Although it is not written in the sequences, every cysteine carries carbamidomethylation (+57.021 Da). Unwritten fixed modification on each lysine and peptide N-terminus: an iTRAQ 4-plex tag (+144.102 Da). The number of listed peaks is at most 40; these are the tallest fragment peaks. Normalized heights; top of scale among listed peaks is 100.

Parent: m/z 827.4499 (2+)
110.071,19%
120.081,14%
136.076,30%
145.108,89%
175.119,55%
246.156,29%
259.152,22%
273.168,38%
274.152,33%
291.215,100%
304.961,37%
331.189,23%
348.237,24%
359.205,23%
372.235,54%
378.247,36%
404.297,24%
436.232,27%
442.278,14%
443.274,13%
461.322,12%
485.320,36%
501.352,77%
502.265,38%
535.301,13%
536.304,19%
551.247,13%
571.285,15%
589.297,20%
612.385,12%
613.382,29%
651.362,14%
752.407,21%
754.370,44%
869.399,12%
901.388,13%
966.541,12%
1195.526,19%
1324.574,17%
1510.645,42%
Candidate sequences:
- ELDSVTLTCLSK [0.99]
Mods: only the fixed ones | Calculated mass: 1652.8899 Da | Intensity explained: 35% | Bonds covered: 8 of 11 | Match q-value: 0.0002 | From protein: Cell adhesion molecule CEACAM2 (Ceacam2, Q925P2) | Residues: 338-349 | Protein's organism: Mus musculus | Order taken from the database: L2-D3, T6-L7, C9-L10
Marked peaks: {"cleaved tag": 145.11, "a1": 246.16, "b1": 274.15, "y1": 291.22, "y2": 378.25, "b3": 502.27, "b4-H2O": 571.29, "b4": 589.30, "y4": 651.36, "y5": 752.41, "y7": 966.54}

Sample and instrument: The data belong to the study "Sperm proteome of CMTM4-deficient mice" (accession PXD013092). Taxon: Mus musculus. Sample conditions: material: sperm; itraq mix: Cmtm4 knockout and wild type. The proteins were cleaved with trypsin. Run on Q Exactive.